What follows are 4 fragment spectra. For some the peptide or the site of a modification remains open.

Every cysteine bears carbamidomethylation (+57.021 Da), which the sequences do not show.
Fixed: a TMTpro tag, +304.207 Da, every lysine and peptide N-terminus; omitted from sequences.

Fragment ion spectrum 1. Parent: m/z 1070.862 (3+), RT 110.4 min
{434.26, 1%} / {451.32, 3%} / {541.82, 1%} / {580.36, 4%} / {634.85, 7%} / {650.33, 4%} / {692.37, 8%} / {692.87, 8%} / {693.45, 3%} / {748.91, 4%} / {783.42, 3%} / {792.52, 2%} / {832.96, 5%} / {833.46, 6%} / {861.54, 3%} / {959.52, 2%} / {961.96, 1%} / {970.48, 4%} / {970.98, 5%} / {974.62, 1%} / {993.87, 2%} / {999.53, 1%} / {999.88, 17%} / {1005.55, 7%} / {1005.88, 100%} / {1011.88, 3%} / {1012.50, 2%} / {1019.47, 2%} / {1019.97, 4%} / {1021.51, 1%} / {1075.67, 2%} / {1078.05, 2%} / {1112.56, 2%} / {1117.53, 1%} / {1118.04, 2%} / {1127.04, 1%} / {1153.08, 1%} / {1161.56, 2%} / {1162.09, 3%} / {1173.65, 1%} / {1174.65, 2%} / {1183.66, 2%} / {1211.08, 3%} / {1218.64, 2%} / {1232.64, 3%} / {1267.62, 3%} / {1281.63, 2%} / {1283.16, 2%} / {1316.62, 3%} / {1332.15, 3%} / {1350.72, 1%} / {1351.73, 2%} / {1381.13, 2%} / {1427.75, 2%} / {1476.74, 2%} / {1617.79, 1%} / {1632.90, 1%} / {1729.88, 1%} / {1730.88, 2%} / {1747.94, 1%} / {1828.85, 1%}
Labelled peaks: y1 +K (451.32), y2 +E (580.36), y3 +I (693.45), y4 +V (792.52), y5 +S[Phospho] (959.52), y7 +TI (1173.65), b1 +E (434.26), b3 +TD (650.33), b4++ +K (541.82), b6++ +AD (634.85), b7++ +D (692.37), b8++ +I (748.91), b11++ +S[Phospho]VC (961.96), b12++ +D (1019.47), y5-H3PO4 (861.54), y6-H3PO4 (974.62), y7-H3PO4 (1075.67), y9-H3PO4 (1350.72), y12-H3PO4 (1729.88), b9-H3PO4++ (783.42), b10-H3PO4++ (832.96), b12-H3PO4++ (970.48), b14-H2O++ (1117.53), b14-NH3++ (1118.04), b7++ isotope (692.87), b10-H3PO4++ isotope (833.46), b12-H3PO4++ isotope (970.98), b12++ isotope (1019.97), y7 isotope (1174.65), y9-H3PO4 isotope (1351.73), y12-H3PO4 isotope (1730.88)
Proposed peptides:
- ETDKADDIS[Phospho]VCDTIS[Phospho]VIEK: 98%
Intensity explained: 36%
Species: Plasmodium falciparum

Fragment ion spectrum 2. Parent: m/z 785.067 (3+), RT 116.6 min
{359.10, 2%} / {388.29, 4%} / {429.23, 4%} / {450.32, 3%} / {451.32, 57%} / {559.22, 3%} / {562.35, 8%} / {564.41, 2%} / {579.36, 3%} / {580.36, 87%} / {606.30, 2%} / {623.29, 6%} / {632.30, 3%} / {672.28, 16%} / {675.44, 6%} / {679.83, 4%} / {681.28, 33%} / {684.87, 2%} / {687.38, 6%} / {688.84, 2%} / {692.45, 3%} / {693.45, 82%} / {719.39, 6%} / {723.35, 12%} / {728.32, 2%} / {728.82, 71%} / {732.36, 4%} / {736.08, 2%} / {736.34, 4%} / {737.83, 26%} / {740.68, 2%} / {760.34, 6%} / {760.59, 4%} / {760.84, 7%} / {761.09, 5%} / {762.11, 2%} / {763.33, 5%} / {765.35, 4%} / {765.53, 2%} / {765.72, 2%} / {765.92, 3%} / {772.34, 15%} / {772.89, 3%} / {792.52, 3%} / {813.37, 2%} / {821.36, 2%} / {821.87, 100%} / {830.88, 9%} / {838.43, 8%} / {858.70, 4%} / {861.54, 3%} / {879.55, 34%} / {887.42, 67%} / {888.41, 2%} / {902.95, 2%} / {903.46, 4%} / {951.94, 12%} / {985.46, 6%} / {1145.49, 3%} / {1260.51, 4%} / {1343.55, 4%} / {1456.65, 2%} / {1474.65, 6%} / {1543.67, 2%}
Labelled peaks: y1 +K (451.32), y2 +E (580.36), y3 +I (693.45), y4 +V (792.52), y5 +S (879.55), y9++ (684.87), b3 +ADD (606.30), b4 +I (719.39), b6 +S[Phospho]V (985.46), b7 +C (1145.49), b8 +D (1260.51), b10 +TI (1474.65), y2-H2O (562.35), y3-H2O (675.44), y5-H2O (861.54), b9-H2O (1343.55), b10-H2O (1456.65), b11-H2O (1543.67), internal SVIE (429.23)
Proposed peptides:
- ADDIS[Phospho]VCDTISVIEK: 99%
Intensity explained: 40%
Species: Plasmodium falciparum

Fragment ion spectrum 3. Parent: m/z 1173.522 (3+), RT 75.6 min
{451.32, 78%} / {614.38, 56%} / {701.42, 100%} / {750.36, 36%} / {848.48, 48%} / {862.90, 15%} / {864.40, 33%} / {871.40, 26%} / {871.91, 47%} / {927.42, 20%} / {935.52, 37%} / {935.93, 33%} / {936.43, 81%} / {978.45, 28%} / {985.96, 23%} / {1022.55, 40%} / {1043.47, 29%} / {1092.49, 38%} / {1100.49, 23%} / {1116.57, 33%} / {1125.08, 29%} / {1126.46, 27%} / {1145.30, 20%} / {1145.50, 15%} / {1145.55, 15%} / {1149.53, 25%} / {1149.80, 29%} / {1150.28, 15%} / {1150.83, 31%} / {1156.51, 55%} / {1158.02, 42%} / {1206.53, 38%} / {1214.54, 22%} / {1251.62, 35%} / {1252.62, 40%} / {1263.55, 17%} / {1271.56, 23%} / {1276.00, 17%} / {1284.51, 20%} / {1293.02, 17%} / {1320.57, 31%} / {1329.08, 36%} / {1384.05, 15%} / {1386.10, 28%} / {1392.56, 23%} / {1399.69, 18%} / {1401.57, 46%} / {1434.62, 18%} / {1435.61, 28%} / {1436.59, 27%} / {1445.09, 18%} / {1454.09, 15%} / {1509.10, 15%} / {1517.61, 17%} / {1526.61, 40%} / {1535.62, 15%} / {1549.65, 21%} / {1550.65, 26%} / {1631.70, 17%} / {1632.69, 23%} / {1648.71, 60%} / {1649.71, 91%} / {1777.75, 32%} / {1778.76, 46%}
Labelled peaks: y1 +K (451.32), y2 +Y (614.38), y3 +S (701.42), y4 +F (848.48), y5 +S (935.52), y6 +S (1022.55), y8 +ND (1251.62), y12++ (871.40), y13++ +E (935.93), b4 (750.36), b5 +N (864.40), b6 +N (978.45), b7 +N (1092.49), b8 +N (1206.53), b9 +N (1320.57), b10 +N (1434.62), b11 +D (1549.65), b12 +V (1648.71), b13 +E (1777.75), y12-NH3++ (862.90), y13-NH3++ (927.42), y12++ isotope (871.91), y8 isotope (1252.62), b10 isotope (1435.61), b11 isotope (1550.65), b12 isotope (1649.71), b13 isotope (1778.76)
Proposed peptides:
- DSNENNNNNNDVENDNFNDSSFSYK: 99%
Intensity explained: 53%
Species: Plasmodium falciparum

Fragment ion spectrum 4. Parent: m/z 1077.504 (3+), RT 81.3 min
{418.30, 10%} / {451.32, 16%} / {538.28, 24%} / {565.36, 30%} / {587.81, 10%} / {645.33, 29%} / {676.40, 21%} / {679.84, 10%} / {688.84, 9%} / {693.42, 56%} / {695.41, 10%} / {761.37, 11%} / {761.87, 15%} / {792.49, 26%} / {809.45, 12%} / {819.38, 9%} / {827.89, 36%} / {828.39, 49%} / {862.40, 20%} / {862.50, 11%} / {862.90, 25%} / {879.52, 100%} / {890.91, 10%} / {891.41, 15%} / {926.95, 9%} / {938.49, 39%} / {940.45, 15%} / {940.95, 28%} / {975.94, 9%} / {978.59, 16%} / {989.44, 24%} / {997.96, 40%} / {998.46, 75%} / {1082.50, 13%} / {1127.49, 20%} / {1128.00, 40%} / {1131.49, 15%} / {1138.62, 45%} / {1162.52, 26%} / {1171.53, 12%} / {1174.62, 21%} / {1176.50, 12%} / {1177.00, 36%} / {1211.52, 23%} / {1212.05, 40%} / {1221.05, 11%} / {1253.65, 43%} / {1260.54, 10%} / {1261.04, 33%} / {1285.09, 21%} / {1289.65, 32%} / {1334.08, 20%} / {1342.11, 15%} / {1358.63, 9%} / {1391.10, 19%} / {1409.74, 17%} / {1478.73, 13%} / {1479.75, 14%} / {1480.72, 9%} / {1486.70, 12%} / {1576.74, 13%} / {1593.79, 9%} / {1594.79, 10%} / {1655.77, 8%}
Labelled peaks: y1 +K (451.32), y2 +N (565.36), y3 +Q (693.42), y4 +V (792.49), y5 +S (879.52), y6 +V (978.59), y7 +C (1138.62), y8 +D (1253.65), y10 +GV (1409.74), y11 +S[Phospho] (1576.74), b1 +L (418.30), b3 +YN (695.41), b4 +N (809.45), b5 +E (938.49), b6++ +H (538.28), b7 +V (1174.62), b7++ (587.81), b8 +D (1289.65), b8++ (645.33), b9++ +S (688.84), b11++ +YD (827.89), b14++ +S[Phospho]GV (989.44), b17++ +DCV (1176.50), y3-NH3 (676.40), y5-NH3 (862.50), y12-H3PO4 (1593.79), b9-H2O++ (679.84), b10-H2O++ (761.37), b11-NH3++ (819.38), b12-H3PO4++ (862.40), b13-H3PO4++ (890.91), b14-H3PO4++ (940.45), b15-H3PO4++ (997.96), b19-H2O++ (1260.54), b19-NH3++ (1261.04), b10-H2O++ isotope (761.87), b11++ isotope (828.39), b12-H3PO4++ isotope (862.90), b13-H3PO4++ isotope (891.41), b14-H3PO4++ isotope (940.95), b15-H3PO4++ isotope (998.46), y12-H3PO4 isotope (1594.79)
Proposed peptides:
- LYNNEHVDSYDS[Phospho]GVDCVSVQNK: 80%
- LYNNEHVDS[Phospho]YDSGVDCVSVQNK: 20%
Too few site-determining ions to place the modification firmly.
Species: Plasmodium falciparum

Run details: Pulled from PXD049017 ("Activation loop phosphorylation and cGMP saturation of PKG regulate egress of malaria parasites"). The sample analysed here came from Plasmodium falciparum 3D7. Protease: trypsin. Instrument: Orbitrap Eclipse (fragmentation by CID).